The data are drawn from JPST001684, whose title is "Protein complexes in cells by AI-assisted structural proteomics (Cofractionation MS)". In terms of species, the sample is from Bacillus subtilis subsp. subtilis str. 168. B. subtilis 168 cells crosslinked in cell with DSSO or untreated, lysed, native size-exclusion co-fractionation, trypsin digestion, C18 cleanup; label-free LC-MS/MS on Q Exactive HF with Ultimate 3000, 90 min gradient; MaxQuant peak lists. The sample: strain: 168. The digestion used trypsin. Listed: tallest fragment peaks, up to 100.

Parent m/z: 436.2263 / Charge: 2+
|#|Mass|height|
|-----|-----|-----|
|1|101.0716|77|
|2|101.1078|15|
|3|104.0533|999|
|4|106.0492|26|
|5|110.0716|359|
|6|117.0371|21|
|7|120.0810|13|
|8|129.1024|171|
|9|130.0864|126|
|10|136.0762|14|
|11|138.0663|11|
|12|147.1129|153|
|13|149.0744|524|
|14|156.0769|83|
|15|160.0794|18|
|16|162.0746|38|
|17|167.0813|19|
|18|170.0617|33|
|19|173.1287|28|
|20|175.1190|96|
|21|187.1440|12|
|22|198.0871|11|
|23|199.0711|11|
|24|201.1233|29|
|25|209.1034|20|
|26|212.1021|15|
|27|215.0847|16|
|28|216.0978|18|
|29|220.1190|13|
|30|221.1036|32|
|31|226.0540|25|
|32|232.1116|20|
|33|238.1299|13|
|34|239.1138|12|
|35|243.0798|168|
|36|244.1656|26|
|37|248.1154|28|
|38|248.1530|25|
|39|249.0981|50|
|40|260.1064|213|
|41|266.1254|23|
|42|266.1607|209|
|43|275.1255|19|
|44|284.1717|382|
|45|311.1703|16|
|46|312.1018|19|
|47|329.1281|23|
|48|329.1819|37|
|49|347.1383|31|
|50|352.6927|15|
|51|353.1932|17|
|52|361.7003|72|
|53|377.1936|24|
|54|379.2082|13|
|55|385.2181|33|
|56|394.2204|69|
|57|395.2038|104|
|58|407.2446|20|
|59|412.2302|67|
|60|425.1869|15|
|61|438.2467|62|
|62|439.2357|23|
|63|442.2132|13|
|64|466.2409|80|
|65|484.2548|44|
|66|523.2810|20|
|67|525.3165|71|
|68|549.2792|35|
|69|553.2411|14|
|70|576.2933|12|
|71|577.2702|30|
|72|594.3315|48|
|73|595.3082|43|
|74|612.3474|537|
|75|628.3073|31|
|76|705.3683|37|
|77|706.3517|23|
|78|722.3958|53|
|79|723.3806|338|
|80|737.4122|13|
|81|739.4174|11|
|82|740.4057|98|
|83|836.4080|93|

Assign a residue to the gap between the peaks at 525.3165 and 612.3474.
Between the peaks lies a gap of 87.0309, matching serine (S), for which the residue mass is 87.0320.

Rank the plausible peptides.
MQSLQHK
Reliability: confident
Runners-up: nothing close

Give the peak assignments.
immonium Q	101.0716
immonium K	101.1078
immonium M	104.0533
immonium H	110.0716
y1-H2O	129.1024
y1-NH3	130.0864
y1	147.1129
int SL-CO	173.1287
int QS-H2O	198.0871
int SL	201.1233
int QS	216.0978
a2	232.1116
int QH-CO	238.1299
b2-NH3	243.0798
b2	260.1064
int QH	266.1254
y2-H2O	266.1607
y2	284.1717
int QSL-H2O	311.1703
b3-H2O	329.1281
int QSL	329.1819
b3	347.1383
y6-H2O++	361.7003
int LQH	379.2082
y3-H2O	394.2204
y3-NH3	395.2038
y3	412.2302
b4-H2O	442.2132
int SLQH	466.2409
y4	525.3165
y5-H2O	594.3315
y5	612.3474
y6-H2O	722.3958
y6-NH3	723.3806
y6	740.4057

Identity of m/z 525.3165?
What appears at m/z 525.3165 is y4, namely the last 4 residues (LQHK), charge 1+.

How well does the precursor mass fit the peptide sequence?
The mass error is -0.1 ppm, as the calculated m/z is 436.2264.

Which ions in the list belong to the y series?
y1, y2, y3, y4, y5 and y6.

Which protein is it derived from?
Uncharacterized oxidoreductase YoxD (yoxD, P14802), residues 1 to 7.